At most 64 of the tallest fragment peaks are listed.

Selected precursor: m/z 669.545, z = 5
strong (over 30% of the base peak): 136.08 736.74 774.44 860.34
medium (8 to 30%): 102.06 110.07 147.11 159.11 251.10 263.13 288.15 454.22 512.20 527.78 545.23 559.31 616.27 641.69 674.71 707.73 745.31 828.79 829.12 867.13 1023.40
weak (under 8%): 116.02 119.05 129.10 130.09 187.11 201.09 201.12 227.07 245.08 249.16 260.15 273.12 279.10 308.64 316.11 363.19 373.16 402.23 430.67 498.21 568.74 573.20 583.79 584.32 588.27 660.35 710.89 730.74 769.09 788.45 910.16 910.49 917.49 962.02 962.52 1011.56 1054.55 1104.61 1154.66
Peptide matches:
1. RMPC(+57.02)AEDYLSVVLNRLC(+57.02)VLHEKTPVSEK (0.99)
Modifications: carbamidomethylation on C4 and carbamidomethylation on C17; Formula: C144H239N41O44S3; Explained intensity: 90%; Backbone bonds with an ion: 18 of 27; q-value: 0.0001; Neutral mass: 3342.689 Da; Order taken from the database: R1-M2, P3-C4, L13-V18, P24-V25, S26-E27
Fragment matches: 102.06 is Imm-E, 110.07 is Imm-H, 129.10 is y1-18, 130.09 is y1-17, 136.08 is Imm-Y, 147.11 is y1, 159.11 is internal SV-28, 187.11 is internal SV, 201.09 is internal AE, 201.12 is internal LS, 227.07 is internal ED-18, 245.08 is internal ED, 251.10 is internal DY-28, 260.15 is a2, 273.12 is b4^2, 279.10 is internal DY, 288.15 is b2, 308.64 is b5^2, 316.11 is internal AED, 363.19 is y3, 373.16 is b6^2, 430.67 is b7^2, 512.20 is b8^2, 527.78 is y9^2, 545.23 is b4, 559.31 is y5, 568.74 is b9^2, 573.20 is internal PC(+57.02)AED, 584.32 is y10^2, 588.27 is a5, 616.27 is b5, 641.69 is y16^3, 660.35 is y6, 674.71 is y17^3, 707.73 is y18^3, 736.74 is y19^3, 745.31 is b6, 774.44 is y20^3, 788.45 is y7, 828.79 is y21^3, 829.12 is y21^3+i, 860.34 is b7, 867.13 is y22^3, 917.49 is y8, 962.02 is y16^2, 962.52 is y16^2+i, 1011.56 is y17^2, 1023.40 is b8, 1054.55 is y9, 1104.61 is y19^2

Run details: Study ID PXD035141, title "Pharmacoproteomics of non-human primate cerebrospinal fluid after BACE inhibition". Taxon: Macaca mulatta. Pharmacoproteomics of rhesus macaque cerebrospinal fluid after a single oral dose of the BACE inhibitor MBI-4 or vehicle, to find in vivo BACE1 substrates. CSF was sampled before dosing and at 12 and 24 h after dosing, with three animals per dose level. Conditions of this sample: material: cerebrospinal fluid. Enzyme used for proteolysis: trypsin. Recorded with HCD fragmentation (instrument: Q Exactive).